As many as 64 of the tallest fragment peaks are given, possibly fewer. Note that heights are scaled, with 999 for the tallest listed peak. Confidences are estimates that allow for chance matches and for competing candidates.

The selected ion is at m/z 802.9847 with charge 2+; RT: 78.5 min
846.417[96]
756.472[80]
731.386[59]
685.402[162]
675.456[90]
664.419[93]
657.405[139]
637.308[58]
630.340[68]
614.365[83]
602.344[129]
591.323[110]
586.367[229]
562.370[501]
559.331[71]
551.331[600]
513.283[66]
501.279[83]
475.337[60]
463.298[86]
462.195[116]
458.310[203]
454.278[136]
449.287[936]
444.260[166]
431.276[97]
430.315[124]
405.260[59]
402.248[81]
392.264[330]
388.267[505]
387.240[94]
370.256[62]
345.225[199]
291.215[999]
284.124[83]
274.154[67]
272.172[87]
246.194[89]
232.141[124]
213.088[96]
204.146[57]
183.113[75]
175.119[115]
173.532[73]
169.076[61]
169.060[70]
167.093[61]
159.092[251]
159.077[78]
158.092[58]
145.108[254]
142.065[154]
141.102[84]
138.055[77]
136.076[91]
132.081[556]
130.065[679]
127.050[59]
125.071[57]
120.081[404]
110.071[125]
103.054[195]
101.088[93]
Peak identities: imm(Y) = 136.076 | intact tag = 145.108 | a1 = 204.146 | b1 = 232.141 | y1 = 291.215 | b2 = 345.225 | a3 = 430.315 | y2 = 454.278 | b3 = 458.310 | y3 = 551.331 | b4 = 586.367 | b5 = 657.405 | y4 = 664.419 | b6 = 756.472
ID: [iTRAQ4plex]-SLLQAVANLPYK[iTRAQ4plex] (99%)
Modifications: an iTRAQ 4-plex tag on the N-terminus and an iTRAQ 4-plex tag on K12
Chemical formula: C69[13C]6H125N17[15N]2O19
Precursor error: +0.5 ppm
Source protein: Collagen alpha-1(XII) chain (COL12A1, Q99715)
Organism: Homo sapiens
Observed mass: 1603.955 Da

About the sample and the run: This one is from Homo sapiens. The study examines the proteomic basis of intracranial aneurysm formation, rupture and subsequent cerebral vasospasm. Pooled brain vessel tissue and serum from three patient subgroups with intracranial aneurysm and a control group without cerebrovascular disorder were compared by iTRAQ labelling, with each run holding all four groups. The sample: material: brain vessel tissue; groups in itraq mix: control and three intracranial aneurysm subgroups (pooled). The digest was prepared with trypsin. Spectra were acquired by HCD fragmentation; the instrument was LTQ Orbitrap.